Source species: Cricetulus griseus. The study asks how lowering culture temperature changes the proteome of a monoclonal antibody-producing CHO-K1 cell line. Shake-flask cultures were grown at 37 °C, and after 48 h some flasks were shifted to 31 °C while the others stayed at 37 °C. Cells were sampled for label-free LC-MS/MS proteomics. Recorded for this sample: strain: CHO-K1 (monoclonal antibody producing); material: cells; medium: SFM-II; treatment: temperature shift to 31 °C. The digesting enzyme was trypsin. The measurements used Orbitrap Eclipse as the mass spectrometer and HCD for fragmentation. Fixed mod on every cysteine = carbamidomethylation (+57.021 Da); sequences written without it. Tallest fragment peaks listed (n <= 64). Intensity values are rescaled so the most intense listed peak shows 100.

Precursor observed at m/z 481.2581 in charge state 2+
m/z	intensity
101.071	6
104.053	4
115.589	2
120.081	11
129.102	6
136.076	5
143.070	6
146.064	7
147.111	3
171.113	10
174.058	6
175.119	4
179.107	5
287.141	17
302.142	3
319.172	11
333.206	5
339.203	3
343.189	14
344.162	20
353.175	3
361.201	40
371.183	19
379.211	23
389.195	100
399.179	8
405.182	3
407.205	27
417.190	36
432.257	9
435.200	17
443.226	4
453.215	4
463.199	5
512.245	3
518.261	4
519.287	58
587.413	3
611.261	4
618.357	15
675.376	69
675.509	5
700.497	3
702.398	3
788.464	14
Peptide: (ac)-MLGVSLGSR
Conf.: confident
Other candidates: -
PTMs: acetylation on the N-terminus
Intensity explained: 38%
Cleavages seen: 7 of 8
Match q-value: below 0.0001
Taxon: Cricetulus griseus
Observed mass: 960.502 Da
Residues the ladder does not order: G7-S8
Fragment matches:
101.071	6	unassigned
104.053	4	Imm-M
115.589	2	unassigned
120.081	11	unassigned
129.102	6	unassigned
136.076	5	unassigned
143.070	6	unassigned
146.064	7	a1
147.111	3	unassigned
171.113	10	unassigned
174.058	6	b1
175.119	4	y1
179.107	5	unassigned
287.141	17	b2
302.142	3	y3-NH3
319.172	11	y3
333.206	5	unassigned
339.203	3	unassigned
343.189	14	unassigned
344.162	20	b3
353.175	3	unassigned
361.201	40	unassigned
371.183	19	unassigned
379.211	23	unassigned
389.195	100	unassigned
399.179	8	unassigned
405.182	3	unassigned
407.205	27	unassigned
417.190	36	unassigned
432.257	9	y4
435.200	17	unassigned
443.226	4	b4
453.215	4	unassigned
463.199	5	unassigned
512.245	3	unassigned
518.261	4	unassigned
519.287	58	y5
587.413	3	unassigned
611.261	4	unassigned
618.357	15	y6
675.376	69	y7
675.509	5	unassigned
700.497	3	unassigned
702.398	3	unassigned
788.464	14	y8